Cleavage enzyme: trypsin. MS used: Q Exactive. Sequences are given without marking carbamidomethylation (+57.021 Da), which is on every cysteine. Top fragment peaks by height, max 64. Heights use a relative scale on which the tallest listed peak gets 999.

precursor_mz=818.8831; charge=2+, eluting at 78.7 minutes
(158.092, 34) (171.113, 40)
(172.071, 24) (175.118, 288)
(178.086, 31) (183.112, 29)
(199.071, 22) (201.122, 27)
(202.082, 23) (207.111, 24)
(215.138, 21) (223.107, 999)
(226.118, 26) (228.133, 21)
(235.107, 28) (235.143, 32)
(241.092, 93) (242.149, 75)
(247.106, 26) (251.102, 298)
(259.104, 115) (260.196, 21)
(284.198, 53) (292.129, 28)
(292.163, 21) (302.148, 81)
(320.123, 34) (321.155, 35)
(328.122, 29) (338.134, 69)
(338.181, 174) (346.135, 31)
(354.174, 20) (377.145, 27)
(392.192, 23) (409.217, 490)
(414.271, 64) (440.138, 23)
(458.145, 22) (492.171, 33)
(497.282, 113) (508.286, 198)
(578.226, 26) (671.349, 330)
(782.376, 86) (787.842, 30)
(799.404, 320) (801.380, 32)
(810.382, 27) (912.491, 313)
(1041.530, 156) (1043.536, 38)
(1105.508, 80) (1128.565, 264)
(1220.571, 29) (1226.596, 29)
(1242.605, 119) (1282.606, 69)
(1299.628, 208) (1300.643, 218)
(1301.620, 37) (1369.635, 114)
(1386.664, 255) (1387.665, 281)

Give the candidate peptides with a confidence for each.
#1 SYSGNSELQYVAYR: very high, 99%

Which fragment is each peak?
m/z 158.09: y1-NH3
m/z 171.11: internal VA
m/z 172.07: internal GN
m/z 175.12: y1
m/z 202.08: internal NS
m/z 207.11: internal AY-CO
m/z 223.11: a2
m/z 235.11: internal AY
m/z 241.09: internal SGN-H2O
m/z 242.15: internal LQ
m/z 251.10: b2
m/z 259.10: internal SGN
m/z 292.13: internal QY
m/z 320.12: b3-H2O
m/z 321.16: y2-NH3
m/z 338.13: b3
m/z 338.18: y2
m/z 346.14: internal SGNS
m/z 377.15: b4-H2O
m/z 392.19: y3-NH3
m/z 409.22: y3
m/z 492.17: b5-NH3
m/z 508.29: y4
m/z 671.35: y5
m/z 782.38: y6-NH3
m/z 799.40: y6
m/z 912.49: y7
m/z 1041.53: y8
m/z 1128.57: y9
m/z 1242.61: y10
m/z 1282.61: y11-NH3
m/z 1299.63: y11
m/z 1369.64: y12-NH3
m/z 1386.66: y12
m/z 1387.67: y12 isotope

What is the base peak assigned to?
Peak m/z 223.107 -> a2: the first 2 residues (SY), charge 1+, minus CO.

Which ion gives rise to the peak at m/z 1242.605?
For m/z 1242.605, the assignment is y10: the last 10 residues (NSELQYVAYR), charge 1+.

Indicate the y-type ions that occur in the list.
y1, y2, y3, y4, y5, y6, y7, y8, y9, y10, y11 and y12.

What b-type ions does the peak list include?
b2 and b3.